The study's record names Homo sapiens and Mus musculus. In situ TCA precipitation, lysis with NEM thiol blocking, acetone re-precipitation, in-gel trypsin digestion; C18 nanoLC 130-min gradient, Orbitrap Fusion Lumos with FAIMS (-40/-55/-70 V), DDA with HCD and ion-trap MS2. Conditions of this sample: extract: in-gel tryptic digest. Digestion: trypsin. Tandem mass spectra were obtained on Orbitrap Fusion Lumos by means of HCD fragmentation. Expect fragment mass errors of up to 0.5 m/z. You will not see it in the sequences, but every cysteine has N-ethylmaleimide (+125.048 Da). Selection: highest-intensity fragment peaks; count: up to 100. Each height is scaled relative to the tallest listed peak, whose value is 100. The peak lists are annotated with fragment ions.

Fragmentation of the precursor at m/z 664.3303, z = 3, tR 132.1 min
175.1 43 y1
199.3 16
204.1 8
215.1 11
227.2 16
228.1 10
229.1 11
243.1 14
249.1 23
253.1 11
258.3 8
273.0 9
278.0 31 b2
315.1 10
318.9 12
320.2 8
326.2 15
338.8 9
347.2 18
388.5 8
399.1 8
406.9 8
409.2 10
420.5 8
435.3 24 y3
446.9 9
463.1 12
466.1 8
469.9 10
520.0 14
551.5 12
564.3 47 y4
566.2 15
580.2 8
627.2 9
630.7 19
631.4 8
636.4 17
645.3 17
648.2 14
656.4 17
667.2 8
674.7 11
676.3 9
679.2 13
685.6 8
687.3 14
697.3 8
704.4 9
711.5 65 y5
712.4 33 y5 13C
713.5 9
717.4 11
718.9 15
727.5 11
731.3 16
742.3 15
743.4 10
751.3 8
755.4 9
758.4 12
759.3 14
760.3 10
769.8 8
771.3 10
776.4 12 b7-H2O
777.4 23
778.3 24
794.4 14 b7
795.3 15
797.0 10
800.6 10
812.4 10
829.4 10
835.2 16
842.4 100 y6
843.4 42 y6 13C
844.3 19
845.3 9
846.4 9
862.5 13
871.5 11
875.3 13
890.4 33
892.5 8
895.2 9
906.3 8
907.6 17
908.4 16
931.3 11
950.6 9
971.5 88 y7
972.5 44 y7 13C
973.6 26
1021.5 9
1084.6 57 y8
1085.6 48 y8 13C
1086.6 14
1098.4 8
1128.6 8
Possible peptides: {"YNLMNSAIIEMFEFIR": 0.99}
Modified residues: none
Chemical formula: C91H139N21O25S2
Calculated monoisotopic mass: 1989.9692 Da
Precursor error: -0.1 ppm
Bond coverage: 9 of 15
Observed mass: 1989.969 Da
Order not fixed by the main ion series: Y1-N2, L3-A7, F14-I15